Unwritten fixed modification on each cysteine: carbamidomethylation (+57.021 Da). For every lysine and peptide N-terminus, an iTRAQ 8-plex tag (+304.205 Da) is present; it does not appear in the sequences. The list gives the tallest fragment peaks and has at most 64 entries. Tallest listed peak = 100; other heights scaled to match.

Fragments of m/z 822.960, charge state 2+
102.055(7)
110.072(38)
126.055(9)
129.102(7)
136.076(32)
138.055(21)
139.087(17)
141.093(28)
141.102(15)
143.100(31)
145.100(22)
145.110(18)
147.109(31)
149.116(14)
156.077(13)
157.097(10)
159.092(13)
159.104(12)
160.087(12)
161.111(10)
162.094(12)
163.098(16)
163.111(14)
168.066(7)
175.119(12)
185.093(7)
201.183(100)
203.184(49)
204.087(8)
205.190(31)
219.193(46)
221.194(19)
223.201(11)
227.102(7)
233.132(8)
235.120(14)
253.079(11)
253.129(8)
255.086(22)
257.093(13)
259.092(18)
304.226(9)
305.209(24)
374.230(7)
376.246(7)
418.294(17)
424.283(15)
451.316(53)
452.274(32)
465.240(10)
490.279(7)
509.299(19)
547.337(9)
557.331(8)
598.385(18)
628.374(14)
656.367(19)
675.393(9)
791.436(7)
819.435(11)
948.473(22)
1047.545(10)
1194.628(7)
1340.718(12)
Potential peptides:
1. FGFYEVFK: 99%
Mods: only the fixed ones; Elemental formula: C68[13C]14H117N15[15N]2O18; Intensity explained: 23%; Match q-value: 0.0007; Protein: Solute carrier family 25 member 3 (SLC25A3, Q00325); Location: 138-145; Order not shown by the fragments: none
Identified fragments:
m/z 451.316: y1
m/z 598.385: y2
m/z 452.274: b1
m/z 509.299: b2
m/z 656.367: b3
m/z 819.435: b4
m/z 948.473: b5
m/z 1047.545: b6
m/z 424.283: a1
m/z 628.374: a3
m/z 791.436: a4
m/z 102.055: imm. E
m/z 136.076: imm. Y

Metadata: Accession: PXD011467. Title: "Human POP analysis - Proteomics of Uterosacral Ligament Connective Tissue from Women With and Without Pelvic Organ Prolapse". Organism(s): Homo sapiens. The sample: material: uterosacral ligament connective tissue. Peptides were produced with trypsin as the protease. Instrument used: Q Exactive.